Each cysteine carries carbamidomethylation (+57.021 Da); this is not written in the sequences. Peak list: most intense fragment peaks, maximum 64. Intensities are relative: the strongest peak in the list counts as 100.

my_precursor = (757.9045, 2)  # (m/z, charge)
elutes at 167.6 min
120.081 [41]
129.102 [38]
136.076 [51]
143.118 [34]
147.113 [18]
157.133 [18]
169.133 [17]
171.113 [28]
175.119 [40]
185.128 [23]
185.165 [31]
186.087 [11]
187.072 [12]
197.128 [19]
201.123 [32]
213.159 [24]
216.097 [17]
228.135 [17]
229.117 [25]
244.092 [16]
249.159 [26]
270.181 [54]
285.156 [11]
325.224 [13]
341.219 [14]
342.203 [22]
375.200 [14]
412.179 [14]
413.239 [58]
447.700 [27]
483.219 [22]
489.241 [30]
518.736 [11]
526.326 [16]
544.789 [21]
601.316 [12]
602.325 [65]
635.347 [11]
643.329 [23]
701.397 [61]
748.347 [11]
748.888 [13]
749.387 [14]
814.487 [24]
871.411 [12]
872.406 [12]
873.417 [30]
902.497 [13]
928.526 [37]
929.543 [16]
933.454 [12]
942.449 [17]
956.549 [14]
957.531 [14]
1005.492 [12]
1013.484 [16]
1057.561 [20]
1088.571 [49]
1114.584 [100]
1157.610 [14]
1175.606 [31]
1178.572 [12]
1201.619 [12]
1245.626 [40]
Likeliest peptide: LGVMGENLVLNAER - 0.99
Formula: C64H111N19O21S
Calculated mass: 1513.7923 Da
Mass error: +1.4 ppm
Explained intensity: 34%
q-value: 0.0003
Measured neutral mass: 1513.794 Da
Marked peaks: 143.118 a2, 171.113 b2, 175.119 y1, 270.181 b3, 375.200 y3, 489.241 y4, 602.325 y5, 701.397 y6, 749.387 p-NH3^2+, 928.526 y8, 1057.561 y9, 1114.584 y10, 1245.626 y11

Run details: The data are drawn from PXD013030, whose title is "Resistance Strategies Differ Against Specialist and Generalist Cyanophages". Recorded for this sample: organism: Synechococcus; treatment: cyanophage infection. Protease: trypsin. Spectra were recorded on Q Exactive using HCD fragmentation.